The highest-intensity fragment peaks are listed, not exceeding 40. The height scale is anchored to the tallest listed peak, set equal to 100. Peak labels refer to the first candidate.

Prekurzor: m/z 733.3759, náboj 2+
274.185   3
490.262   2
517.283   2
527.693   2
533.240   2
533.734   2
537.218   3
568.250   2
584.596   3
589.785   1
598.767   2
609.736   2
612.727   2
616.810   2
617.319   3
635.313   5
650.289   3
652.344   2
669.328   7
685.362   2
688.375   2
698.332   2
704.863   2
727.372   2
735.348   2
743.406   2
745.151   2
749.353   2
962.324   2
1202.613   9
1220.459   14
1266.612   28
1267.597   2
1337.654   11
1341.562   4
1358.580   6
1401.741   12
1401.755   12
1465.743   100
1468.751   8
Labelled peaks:
y2+ 274.19
y5+ 650.29
y6+ 749.35
y11+ 1266.61
y12+ 1337.65
y12++ 669.33
b5+ 517.28
y6-CH4SO+ 685.36
y11-CH4SO+ 1202.61
p+ 1465.74
Assignment: KAPGYSLVNM[Oxidation]DVR (high, 99%)
PTMs: oxidation on M10
Elemental formula: C63H104N18O20S
Monoisotopic mass: 1464.7395 Da
Neutral mass: 1464.737 Da

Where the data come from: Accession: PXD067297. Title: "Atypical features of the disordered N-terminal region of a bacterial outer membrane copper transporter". Sampled organism(s): Caulobacter vibrioides NA1000. Recorded for this sample: strain: NA1000; medium: PYE. The digest was prepared with trypsin. MS/MS acquired on timsTOF Pro.